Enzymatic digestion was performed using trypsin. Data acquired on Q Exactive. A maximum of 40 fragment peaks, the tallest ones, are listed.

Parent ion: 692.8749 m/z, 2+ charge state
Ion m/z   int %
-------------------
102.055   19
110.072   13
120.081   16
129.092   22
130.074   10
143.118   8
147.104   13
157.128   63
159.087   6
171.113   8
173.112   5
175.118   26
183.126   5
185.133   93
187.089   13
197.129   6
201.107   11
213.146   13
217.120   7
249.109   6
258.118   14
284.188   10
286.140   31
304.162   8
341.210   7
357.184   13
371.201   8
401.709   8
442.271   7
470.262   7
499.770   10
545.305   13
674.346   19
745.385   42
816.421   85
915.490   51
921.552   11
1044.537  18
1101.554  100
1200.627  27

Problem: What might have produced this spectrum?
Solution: ALVGEVAAEQLER (prob. 0.99)

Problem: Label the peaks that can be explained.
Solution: Imm-E = 102.055; VA-28 internal = 143.118; VA internal = 171.113; y1 = 175.118; VGE internal = 286.140; y2 = 304.162; b5 = 470.262; y4 = 545.305; y5 = 674.346; y6 = 745.385; y7 = 816.421; y8 = 915.490; y9 = 1044.537; y10 = 1101.554; y11 = 1200.627

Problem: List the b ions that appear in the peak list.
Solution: b5.